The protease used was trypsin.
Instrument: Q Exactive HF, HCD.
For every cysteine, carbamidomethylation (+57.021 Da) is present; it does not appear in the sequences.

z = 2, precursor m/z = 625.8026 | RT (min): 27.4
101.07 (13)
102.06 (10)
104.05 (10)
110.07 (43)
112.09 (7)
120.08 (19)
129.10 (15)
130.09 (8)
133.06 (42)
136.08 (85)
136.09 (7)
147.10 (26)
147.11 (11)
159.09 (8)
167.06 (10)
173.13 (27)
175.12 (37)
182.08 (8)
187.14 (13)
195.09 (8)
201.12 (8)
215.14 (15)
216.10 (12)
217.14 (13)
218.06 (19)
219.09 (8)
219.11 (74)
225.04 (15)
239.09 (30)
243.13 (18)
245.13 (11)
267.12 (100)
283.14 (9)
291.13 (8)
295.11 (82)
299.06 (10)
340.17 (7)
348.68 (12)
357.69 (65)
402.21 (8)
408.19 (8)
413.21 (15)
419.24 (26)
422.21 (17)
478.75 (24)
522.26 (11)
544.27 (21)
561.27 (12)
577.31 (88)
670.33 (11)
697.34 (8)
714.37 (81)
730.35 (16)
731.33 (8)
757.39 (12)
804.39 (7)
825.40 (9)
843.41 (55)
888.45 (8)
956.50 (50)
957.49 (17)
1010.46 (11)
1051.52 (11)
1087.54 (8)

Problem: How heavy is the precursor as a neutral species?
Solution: Take the m/z, subtract 1.00728, multiply what remains by 2, and you get 1249.591 Da.

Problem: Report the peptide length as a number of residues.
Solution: Residues: 10.

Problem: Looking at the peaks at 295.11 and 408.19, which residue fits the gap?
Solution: It works out to 113.08, which fits leucine or isoleucine (L/I) (residue mass 113.08).

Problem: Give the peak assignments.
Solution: y1 at 175.12, y3 at 419.24, y5 at 577.31, y6 at 714.37, y6++ at 357.69, y7 at 843.41, y7++ at 422.21, y8 at 956.50, y8++ at 478.75, y9 at 1087.54, y9++ at 544.27, b2 at 295.11, b3 at 408.19, y3-NH3 at 402.21, y6-NH3 at 697.34, y6-H2O++ at 348.68, y7-H2O at 825.40, y7-H2O++ at 413.21, a2 at 267.12, int(HG) at 195.09, int(LE-CO) at 215.14, int(ML-CO) at 217.14, int(LE) at 243.13, int(ML) at 245.13, immonium E at 102.06, immonium M at 104.05, immonium H at 110.07, immonium R-NH3 at 112.09, immonium F at 120.08, immonium Y at 136.08

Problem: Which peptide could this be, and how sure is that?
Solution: YMLEHGTPFR
Reliability: 99%

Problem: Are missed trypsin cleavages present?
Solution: No.